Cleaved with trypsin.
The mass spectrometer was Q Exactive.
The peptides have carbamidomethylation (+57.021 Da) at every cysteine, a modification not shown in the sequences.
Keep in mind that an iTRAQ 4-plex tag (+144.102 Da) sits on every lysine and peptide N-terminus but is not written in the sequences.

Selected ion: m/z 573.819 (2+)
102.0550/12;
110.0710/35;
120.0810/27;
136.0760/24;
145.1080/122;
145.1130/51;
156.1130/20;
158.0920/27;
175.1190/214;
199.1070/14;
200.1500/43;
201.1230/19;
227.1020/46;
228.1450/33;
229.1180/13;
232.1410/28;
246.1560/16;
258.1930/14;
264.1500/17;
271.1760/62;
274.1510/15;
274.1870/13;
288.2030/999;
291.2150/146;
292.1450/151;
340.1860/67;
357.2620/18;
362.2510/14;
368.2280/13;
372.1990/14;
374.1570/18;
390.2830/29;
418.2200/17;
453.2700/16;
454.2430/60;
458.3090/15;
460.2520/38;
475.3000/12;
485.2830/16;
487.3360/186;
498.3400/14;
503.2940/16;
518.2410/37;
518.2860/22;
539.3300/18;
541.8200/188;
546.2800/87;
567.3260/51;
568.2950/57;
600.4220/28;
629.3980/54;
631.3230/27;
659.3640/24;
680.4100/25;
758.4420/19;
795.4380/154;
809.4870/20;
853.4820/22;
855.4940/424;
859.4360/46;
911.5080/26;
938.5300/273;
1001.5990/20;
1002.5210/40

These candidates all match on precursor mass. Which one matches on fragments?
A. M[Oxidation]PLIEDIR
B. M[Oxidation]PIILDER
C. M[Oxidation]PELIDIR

Candidate C, M[Oxidation]PELIDIR.

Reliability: near certain, 99%
Peak annotations:
m/z 102.0550: imm E
m/z 145.1080: tag ion
m/z 158.0920: y1-NH3
m/z 175.1190: y1
m/z 199.1070: PE-CO internal
m/z 201.1230: ID-CO internal
m/z 227.1020: PE internal
m/z 229.1180: ID internal
m/z 264.1500: a1
m/z 271.1760: y2-NH3
m/z 288.2030: y2
m/z 292.1450: b1
m/z 340.1860: PEL internal
m/z 453.2700: PELI internal
m/z 454.2430: b3-CH4SO
m/z 518.2410: b3
m/z 541.8200: p-CH4SO²⁺
m/z 567.3260: b4-CH4SO
m/z 568.2950: PELID internal
m/z 629.3980: y5
m/z 631.3230: b4
m/z 680.4100: b5-CH4SO
m/z 758.4420: y6
m/z 795.4380: b6-CH4SO
m/z 855.4940: y7
m/z 859.4360: b6